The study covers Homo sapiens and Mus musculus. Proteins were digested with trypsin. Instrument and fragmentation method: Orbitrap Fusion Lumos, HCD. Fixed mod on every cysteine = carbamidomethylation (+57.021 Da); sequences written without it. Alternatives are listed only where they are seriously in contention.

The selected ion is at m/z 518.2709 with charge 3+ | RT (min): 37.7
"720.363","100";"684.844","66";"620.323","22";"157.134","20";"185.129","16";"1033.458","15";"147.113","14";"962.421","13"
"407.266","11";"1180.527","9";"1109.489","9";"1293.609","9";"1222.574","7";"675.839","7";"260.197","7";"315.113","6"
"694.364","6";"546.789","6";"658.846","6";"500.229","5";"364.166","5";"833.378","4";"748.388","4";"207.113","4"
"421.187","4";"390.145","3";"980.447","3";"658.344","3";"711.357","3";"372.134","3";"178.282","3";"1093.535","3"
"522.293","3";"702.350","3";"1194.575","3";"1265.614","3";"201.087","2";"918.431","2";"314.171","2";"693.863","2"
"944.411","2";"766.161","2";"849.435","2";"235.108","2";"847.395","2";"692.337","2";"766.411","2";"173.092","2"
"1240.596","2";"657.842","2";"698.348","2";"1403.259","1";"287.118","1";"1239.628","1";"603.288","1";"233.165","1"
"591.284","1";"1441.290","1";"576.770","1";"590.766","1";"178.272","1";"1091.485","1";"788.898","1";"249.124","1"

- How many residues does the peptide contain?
  13 residues in total.

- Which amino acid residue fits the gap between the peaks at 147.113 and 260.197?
  The step is 113.084; leucine or isoleucine (L/I) has residue mass 113.084 and matches it.

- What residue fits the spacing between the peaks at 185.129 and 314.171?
  The observed gap, 129.042, agrees with the residue mass of glutamate (E), 129.043.

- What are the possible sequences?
  IAEFSRTPEDFLK, 99%

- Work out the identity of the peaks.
  147.113 (y1), 260.197 (y2), 407.266 (y3), 522.293 (y4), 748.388 (y6), 849.435 (y7), 546.789 (y9²⁺), 1239.628 (y10), 620.323 (y10²⁺), 684.844 (y11²⁺), 720.363 (y12²⁺), 185.129 (b2), 314.171 (b3), 1293.609 (b11), 675.839 (y11-H2O²⁺), 711.357 (y12-H2O²⁺), 157.134 (a2), 1265.614 (a11), 173.092 (AE-CO internal), 201.087 (AE internal), 207.113 (FS-CO internal), 235.108 (FS internal)

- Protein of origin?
  Gamma-tubulin complex component 2 (TUBGCP2, Q9BSJ2, Homo sapiens), residues 53 to 65 (shared; other genes: 1).

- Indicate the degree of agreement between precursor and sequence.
  With a calculated m/z of 518.2717, the error comes to -1.6 ppm.

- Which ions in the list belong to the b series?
  b2, b3 and b11.